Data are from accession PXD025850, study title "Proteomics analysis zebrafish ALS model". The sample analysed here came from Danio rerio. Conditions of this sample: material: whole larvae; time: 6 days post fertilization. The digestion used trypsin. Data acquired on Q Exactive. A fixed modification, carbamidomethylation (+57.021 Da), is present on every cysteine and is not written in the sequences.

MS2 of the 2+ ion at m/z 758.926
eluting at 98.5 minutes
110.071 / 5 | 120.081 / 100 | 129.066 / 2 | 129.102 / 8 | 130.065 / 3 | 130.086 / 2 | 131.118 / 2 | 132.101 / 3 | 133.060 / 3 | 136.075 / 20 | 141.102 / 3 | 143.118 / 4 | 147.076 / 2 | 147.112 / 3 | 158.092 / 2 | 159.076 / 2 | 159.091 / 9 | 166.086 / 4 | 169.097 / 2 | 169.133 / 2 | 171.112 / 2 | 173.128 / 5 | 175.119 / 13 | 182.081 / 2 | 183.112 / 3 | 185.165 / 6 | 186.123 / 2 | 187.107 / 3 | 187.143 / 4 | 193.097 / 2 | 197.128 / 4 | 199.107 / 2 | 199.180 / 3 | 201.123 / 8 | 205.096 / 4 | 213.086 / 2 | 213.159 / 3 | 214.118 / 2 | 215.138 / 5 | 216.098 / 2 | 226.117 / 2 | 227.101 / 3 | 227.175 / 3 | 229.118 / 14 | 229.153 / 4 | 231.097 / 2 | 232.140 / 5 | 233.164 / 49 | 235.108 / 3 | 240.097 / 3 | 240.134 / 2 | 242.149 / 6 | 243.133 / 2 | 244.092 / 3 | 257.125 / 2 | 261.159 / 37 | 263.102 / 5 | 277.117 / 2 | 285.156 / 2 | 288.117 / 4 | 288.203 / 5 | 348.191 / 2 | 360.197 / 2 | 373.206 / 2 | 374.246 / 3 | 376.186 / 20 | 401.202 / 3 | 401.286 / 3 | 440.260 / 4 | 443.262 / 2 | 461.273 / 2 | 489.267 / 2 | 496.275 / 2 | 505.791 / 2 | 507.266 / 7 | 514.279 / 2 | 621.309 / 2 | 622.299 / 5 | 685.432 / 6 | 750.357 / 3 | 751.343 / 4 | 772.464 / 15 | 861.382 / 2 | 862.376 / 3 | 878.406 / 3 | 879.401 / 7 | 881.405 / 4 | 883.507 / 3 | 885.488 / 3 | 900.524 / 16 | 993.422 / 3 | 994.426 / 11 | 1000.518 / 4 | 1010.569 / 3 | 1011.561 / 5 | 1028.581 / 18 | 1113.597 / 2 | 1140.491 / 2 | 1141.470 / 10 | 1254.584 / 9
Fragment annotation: 175.119 = y1 +R | 288.203 = y2 +I | 401.286 = y3 +I | 685.432 = y6 +GNL | 772.464 = y7 +S | 900.524 = y8 +Q | 1028.581 = y9 +Q | 229.118 = b2 +LD | 376.186 = b3 +F | 489.267 = b4 +I | 158.092 = y1-NH3 | 1010.569 = y9-H2O | 1011.561 = y9-NH3 | 505.791 = y9-H2O²⁺ | 201.123 = a2 | 348.191 = a3 | 461.273 = a4 | 285.156 = internal-GNL | 120.081 = imm(F)
Proposed sequence: LDFIQQSGNLIIR (prob. 99%)
Formula: C68H113N19O20 | Calculated monoisotopic mass: 1515.8409 Da | Share of listed intensity explained: 38%
Likely interfering peptide: IFLFDQENFQGR/2 at m/z 757.37, with 232.140 = y2 | 261.159 = b2 | 360.197 = y3 | 507.266 = y4 | 621.309 = y5 | 878.406 = y7